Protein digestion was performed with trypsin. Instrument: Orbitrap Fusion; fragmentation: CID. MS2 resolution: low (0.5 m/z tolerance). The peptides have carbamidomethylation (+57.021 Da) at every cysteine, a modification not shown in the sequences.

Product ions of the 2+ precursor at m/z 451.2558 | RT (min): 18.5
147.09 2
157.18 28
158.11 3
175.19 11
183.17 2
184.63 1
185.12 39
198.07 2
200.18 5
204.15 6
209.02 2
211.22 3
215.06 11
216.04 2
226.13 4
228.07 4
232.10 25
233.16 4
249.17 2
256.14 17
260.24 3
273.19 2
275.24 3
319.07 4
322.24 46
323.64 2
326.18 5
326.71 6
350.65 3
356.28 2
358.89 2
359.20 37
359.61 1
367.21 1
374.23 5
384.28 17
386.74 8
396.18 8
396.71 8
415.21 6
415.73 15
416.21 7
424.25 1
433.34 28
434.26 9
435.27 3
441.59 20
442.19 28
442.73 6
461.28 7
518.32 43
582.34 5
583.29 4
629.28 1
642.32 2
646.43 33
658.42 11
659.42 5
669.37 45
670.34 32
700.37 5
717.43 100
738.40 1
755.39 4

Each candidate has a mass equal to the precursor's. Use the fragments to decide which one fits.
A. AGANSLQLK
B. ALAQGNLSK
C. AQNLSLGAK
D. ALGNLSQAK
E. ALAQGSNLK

E: ALAQGSNLK. Matched b and y ions by option: 7 for A, 13 for B, 5 for C, 9 for D and 16 for E.

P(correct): 99%
Fragment matches:
147.09 y1+ +K
260.24 y2+ +L
374.23 y3+ +N
461.28 y4+ +S
518.32 y5+ +G
646.43 y6+ +Q
717.43 y7+ +A
359.20 y7++
415.73 y8++ +L
185.12 b2+ +AL
256.14 b3+ +A
384.28 b4+ +Q
642.32 b7+ +GSN
755.39 b8+ +L
700.37 y7-NH3+
424.25 b5-NH3+
157.18 a2+
442.19 parent-H2O++